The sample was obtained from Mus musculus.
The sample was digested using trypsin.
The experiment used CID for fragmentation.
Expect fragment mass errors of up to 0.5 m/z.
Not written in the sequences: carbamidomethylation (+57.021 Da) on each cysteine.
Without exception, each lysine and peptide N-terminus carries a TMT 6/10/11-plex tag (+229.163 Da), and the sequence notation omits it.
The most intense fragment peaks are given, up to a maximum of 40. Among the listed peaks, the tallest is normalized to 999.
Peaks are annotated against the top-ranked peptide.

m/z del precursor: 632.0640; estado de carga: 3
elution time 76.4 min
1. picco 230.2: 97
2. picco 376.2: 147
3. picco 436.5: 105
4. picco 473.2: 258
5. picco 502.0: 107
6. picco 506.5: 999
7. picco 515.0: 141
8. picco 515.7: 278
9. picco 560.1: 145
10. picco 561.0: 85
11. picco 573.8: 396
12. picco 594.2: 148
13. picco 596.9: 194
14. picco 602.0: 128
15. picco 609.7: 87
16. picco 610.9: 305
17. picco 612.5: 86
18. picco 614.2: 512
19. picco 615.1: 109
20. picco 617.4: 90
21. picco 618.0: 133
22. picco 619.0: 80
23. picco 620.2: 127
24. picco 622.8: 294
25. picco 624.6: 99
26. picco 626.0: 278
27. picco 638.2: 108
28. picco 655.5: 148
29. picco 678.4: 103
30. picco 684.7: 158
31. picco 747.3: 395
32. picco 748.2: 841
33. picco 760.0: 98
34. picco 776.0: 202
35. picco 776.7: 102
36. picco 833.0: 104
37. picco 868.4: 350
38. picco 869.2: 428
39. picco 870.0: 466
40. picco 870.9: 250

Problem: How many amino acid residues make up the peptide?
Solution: 9 residues.

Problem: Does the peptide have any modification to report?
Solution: No.

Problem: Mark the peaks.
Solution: 376.2: y1, 573.8: y5^2, 626.0: precursor-H2O^3, 638.2: y6^2, 748.2: b4, 760.0: b8^2, 776.7: y8^2

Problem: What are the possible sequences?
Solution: LYLEWINKK
Confidence: strong

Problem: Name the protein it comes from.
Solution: Apoptotic protease-activating factor 1 (Apaf1, O88879), residues 593 to 601.